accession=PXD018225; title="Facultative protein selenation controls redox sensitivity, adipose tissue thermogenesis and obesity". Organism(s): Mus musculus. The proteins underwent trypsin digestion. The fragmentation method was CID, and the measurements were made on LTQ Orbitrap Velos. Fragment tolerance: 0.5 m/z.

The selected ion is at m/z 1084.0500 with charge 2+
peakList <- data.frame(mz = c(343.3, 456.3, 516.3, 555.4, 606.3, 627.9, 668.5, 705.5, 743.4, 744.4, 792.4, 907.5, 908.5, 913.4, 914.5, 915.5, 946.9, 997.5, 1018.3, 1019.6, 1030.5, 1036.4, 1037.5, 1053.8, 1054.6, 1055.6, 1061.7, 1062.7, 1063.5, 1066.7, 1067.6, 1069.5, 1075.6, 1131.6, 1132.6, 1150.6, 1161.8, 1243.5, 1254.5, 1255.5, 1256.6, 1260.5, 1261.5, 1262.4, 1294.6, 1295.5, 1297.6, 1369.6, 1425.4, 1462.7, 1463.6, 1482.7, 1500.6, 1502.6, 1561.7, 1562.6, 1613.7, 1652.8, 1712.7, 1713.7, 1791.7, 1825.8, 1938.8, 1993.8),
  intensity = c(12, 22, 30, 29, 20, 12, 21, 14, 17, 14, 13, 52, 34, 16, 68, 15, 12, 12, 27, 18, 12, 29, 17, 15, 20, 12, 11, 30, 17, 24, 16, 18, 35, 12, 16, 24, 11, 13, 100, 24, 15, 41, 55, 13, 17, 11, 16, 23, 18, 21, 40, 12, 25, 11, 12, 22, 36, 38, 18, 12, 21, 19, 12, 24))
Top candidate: (+229.16)-FTQVSDELFQGGPNWGR 0.90
Molecular formula: C95[13C]4H144N25[15N]O29 | Calculated monoisotopic mass: 2166.0697 Da | Error: +7.3 ppm | Explained intensity: 26% | Neutral mass: 2166.085 Da | Order taken from the database: F1-Q3, L8-Q10, G11-R17
Fragment annotation: 907.5 [b_6] | 1260.5 [y_11] | 1463.6 [b_11-H2O] | 908.5 [b_6 M+1] | 1036.4 [b_7] | 1018.3 [y_9 or b_7-H2O] | 1462.7 [y_13] | 606.3 [b_3] | 743.4 [y_7] | 1037.5 [b_7 M+1] | 1132.6 [b_8-NH3] | 705.5 [b_4] | 1243.5 [y_11-NH3] | 792.4 [b_5] | 1131.6 [y_10] | 1561.7 [y_14]